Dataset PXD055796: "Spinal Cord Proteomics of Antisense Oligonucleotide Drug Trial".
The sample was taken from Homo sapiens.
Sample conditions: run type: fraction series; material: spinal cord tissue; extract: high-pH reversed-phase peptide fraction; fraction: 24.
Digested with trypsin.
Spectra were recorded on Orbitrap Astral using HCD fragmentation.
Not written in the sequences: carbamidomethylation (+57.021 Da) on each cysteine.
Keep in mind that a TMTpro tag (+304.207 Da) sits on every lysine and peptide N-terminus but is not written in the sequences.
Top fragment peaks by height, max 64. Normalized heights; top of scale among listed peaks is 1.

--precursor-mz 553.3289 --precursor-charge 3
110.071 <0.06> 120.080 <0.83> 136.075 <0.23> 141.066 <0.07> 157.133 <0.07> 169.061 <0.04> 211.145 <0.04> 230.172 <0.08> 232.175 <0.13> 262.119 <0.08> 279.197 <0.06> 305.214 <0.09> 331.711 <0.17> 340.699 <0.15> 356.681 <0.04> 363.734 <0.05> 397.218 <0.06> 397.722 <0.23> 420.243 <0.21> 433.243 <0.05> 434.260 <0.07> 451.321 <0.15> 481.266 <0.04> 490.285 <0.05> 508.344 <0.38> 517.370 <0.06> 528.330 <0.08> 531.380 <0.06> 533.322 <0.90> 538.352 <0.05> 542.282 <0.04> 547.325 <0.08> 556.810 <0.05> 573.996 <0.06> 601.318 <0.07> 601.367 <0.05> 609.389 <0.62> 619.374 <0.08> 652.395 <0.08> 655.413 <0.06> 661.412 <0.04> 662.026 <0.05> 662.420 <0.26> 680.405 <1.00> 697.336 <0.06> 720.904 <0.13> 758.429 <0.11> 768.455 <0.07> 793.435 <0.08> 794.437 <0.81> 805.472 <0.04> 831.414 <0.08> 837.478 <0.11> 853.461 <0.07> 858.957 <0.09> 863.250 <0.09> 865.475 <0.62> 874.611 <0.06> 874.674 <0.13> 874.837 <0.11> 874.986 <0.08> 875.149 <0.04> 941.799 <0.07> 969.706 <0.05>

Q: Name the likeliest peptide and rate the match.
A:
1) DLFNAIATGK - 99%

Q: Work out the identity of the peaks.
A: [(680.405, "b3"), (533.322, "b2"), (120.080, "imm F"), (794.437, "b4"), (609.389, "y3"), (865.475, "b5"), (508.344, "y2"), (662.420, "y4-H2O"), (420.243, "b1"), (331.711, "y4-H2O²⁺"), (451.321, "y1"), (837.478, "a5"), (305.214, "tag ion"), (547.325, "prec-H2O³⁺"), (652.395, "a3"), (262.119, "int FN")]

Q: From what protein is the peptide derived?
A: Catalase (CAT, P04040), residues 264 to 273.